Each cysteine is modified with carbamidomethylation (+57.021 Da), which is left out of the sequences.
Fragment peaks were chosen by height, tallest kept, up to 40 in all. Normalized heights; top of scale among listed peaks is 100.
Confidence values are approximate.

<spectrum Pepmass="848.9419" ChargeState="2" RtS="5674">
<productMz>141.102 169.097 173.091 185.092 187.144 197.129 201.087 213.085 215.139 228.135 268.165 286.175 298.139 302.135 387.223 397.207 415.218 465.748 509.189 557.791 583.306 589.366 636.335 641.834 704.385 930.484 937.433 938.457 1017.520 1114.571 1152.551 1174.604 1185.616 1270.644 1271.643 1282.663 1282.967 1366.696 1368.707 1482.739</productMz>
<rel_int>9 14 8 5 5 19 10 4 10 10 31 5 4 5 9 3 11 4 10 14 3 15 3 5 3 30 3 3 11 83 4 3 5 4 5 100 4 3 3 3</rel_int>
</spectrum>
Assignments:
ion	m/z
y5	589.366
y6 +D	704.385
y8 +PE	930.484
y8++	465.748
y9 +S	1017.520
y10 +P	1114.571
y10++	557.791
y11 +A	1185.616
y12 +P	1282.663
y12++	641.834
y14 +AQ[+0.9840]	1482.739
b2 +LT	215.139
b3 +A	286.175
b4 +Q[+0.9840]	415.218
b6 +PA	583.306
b2-H2O	197.129
b3-H2O	268.165
b4-H2O	397.207
a2	187.144
a4	387.223
int PA-CO	141.102
int PA	169.097
int TA	173.091
int PS	185.092
int AQ[+0.9840]	201.087
int AQ[+0.9840]P	298.139
int TAQ[+0.9840]	302.135
Peptide matches: {"LTAQ[+0.9840]PAPSPEDLTLSR": "near certain"}
PTMs: deamidation on Q4 | Calculated monoisotopic mass: 1695.8679 Da | Precursor mass error: +0.8 ppm | Cleavages seen: 9 of 15

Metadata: For digestion, trypsin was used. Instrument for these spectra: Q Exactive Plus.